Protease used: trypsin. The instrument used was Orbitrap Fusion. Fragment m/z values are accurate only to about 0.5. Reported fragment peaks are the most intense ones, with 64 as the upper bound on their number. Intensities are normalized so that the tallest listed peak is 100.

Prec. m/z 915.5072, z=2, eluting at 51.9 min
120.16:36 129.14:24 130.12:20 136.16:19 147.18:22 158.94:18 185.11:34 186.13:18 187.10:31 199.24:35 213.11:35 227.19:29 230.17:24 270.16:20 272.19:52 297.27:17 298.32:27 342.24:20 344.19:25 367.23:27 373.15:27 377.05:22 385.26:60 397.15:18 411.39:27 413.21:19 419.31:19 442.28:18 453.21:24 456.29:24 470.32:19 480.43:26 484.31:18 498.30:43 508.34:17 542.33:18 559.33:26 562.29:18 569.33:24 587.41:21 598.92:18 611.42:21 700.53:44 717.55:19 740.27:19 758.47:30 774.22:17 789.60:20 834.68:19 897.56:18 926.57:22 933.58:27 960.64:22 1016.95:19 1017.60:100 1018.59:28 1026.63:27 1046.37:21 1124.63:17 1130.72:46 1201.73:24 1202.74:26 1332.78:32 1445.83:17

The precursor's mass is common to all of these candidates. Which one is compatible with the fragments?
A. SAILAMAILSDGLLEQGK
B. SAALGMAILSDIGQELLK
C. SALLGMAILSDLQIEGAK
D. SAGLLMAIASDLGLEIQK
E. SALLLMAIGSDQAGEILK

E.

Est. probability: 99%
Ion assignments:
1017.60,y10
385.26,b4
272.19,b3
1130.72,y11
700.53,b7
498.30,b5
1332.78,y13
758.47,y7
1018.59,y10 isotope
367.23,b4-H2O
373.15,y3
559.33,y5
480.43,b5-H2O
1201.73,y12
129.14,y1-H2O
147.18,y1
960.64,y9
611.42,b6-H2O
470.32,a5
158.94,b2
484.31,y4-H2O
542.33,y5-NH3
1445.83,y14